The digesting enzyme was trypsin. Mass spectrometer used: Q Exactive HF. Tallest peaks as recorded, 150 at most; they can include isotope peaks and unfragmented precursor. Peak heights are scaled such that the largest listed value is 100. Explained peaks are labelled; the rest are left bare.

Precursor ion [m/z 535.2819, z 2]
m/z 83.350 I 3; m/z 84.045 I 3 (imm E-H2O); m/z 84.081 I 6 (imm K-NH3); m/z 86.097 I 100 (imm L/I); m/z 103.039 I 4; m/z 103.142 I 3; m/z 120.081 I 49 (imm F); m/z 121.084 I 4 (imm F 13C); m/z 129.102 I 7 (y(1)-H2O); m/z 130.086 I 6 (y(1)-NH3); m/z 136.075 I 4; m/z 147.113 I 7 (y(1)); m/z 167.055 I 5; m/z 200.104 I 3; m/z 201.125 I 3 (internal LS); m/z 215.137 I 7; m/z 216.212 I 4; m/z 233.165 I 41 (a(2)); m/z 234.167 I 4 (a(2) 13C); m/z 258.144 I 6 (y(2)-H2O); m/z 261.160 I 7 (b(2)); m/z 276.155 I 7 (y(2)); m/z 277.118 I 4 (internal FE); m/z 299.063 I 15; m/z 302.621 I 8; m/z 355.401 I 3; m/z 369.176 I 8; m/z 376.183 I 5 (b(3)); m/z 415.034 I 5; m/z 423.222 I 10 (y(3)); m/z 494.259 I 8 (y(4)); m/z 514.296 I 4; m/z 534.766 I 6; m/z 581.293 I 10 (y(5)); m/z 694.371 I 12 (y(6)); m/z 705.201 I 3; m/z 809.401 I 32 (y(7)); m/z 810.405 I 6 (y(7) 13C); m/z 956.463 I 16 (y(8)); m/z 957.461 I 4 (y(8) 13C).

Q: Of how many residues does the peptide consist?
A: 9 amino acid residues.

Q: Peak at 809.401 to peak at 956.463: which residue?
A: Spacing 147.062 -> phenylalanine (F), residue mass 147.068.

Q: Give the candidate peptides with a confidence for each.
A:
  IFDLSAFEK	0.99

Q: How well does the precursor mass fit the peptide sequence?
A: +0.1 ppm, based on a calculated m/z of 535.2819.

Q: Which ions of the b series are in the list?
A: b2 and b3.

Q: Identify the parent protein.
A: Ribosomal protein L22e (ASPBRDRAFT_117328, A0A1L9UWA8), residues 25 to 33.

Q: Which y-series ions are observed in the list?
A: y1, y2, y3, y4, y5, y6, y7 and y8.